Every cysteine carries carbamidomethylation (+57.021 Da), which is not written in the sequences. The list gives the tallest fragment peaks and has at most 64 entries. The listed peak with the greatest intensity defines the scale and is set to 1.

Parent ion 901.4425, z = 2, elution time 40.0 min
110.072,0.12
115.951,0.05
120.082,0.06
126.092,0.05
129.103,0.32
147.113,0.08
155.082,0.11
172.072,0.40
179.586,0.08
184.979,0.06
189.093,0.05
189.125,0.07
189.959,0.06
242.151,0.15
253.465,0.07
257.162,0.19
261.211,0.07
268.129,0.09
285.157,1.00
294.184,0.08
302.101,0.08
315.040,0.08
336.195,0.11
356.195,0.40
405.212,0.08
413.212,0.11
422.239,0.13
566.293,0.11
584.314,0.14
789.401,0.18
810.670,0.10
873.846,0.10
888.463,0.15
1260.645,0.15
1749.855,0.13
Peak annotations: 110.072 imm H, 120.082 imm F, 129.103 y1-H2O, 147.113 y1, 172.072 b2, 242.151 internal-LAG, 257.162 a3, 285.157 b3, 294.184 y2, 302.101 internal-GED, 356.195 b4, 405.212 y3-NH3, 413.212 b5, 422.239 y3, 789.401 y6, 888.463 y7, 1260.645 y11
Match: (carb)-GALAGEDTGVVTHEQFK
Match confidence: high
Modifications: carbamylation on the N-terminus; Monoisotopic mass: 1800.8642 Da; Matched intensity: 70%; Cleavages seen: 10 of 16; Protein match: Serine/threonine-protein kinase PAK 6 (PAK6, Q9NQU5); Taxon: Homo sapiens; Measured neutral mass: 1800.870 Da; Order taken from the database: G1-A2, D7-V10, T12-E14

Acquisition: The sample originates from Homo sapiens. Digestion protease: trypsin. Fragmentation type: HCD.